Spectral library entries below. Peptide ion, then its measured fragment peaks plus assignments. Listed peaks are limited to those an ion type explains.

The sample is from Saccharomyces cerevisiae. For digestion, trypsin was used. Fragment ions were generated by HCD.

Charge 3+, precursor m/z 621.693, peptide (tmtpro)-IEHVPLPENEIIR
110.071	66	imm(H)
175.119	16	y1
305.214	21	tag ion
342.703	75	b3^2
390.303	9	a1
392.238	10	b4^2
418.298	23	b1
435.738	20	y7^2
470.188	7	int. PENE
547.341	100	b2
581.339	17	y10-H2O^2
644.371	12	y5
656.406	10	a3
684.400	49	b3
773.415	7	y6
783.468	9	b4
870.466	53	y7
1080.603	51	y9
Probability: 0.99

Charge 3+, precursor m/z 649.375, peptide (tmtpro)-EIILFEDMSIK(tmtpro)
120.080	44	imm(F)
201.069	2	int. MS-H2O
219.079	4	int. MS
227.065	2	int. ED-H2O
233.164	8	int. LF-CO
245.076	5	int. ED
247.074	3	int. DM
249.123	5	int. FE-CO
261.159	6	int. LF
277.118	10	int. FE
305.214	6	tag ion
390.202	3	int. LFE
392.144	19	int. FED
434.257	17	b1
451.320	89	y1
505.228	6	int. LFED
519.346	3	a2
547.341	44	b2
564.404	34	y2
632.429	5	a3
651.436	32	y3
660.425	98	b3
745.515	3	a4
773.509	100	b4
782.476	8	y4
892.583	3	a5
897.503	11	y5
920.577	17	b5
1008.537	2	y6-H2O
1026.545	2	y6
1049.620	7	b6
1164.646	22	b7
1173.617	2	y7
1364.712	5	b9-H2O
Probability: 0.99

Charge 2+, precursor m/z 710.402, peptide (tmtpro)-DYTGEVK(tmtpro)
305.214	20	tag ion
420.241	71	b1
451.320	74	y1
550.389	41	y2
555.310	10	a2
583.305	29	b2
656.358	5	a3
661.421	3	y3-H2O
666.341	3	b3-H2O
679.431	11	y3
684.352	31	b3
701.397	11	precursor-H2O^2
736.452	42	y4
741.374	15	b4
837.500	31	y5
842.422	18	a5
852.405	3	b5-H2O
870.416	100	b5
941.489	12	a6
969.484	63	b6
982.551	4	y6-H2O
1000.562	52	y6
Probability: 0.99